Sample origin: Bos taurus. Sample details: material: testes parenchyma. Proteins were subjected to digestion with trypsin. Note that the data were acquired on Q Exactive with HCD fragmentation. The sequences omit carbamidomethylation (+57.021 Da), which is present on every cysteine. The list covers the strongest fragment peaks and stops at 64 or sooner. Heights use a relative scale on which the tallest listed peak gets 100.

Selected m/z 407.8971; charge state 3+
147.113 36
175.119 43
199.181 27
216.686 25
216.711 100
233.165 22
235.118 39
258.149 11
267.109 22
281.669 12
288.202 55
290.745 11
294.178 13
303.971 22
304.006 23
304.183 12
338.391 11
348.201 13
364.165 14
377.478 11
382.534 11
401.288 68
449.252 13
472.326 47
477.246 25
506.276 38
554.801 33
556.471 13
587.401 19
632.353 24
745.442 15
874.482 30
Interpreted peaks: y1+ 175.119, y2+ 288.202, y3+ 401.288, y4+ 472.326, y5+ 632.353, y6+ 745.442, y7+ 874.482, y8++ 506.276, y9++ 554.801, b3+ 348.201, b4+ 477.246, a4+ 449.252, internal PH 235.118, internal HE 267.109, internal PHE 364.165
Candidates, best first:
  LPHELCALIR (prob. 0.99)
Molecular formula: C54H92N16O14S
Calculated mass: 1220.6700 Da
Precursor mass error: -0.4 ppm
Matched intensity: 56%
Backbone bonds with an ion: 9 of 9
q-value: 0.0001
Protein's organism: Bos taurus
Precursor neutral mass: 1220.669 Da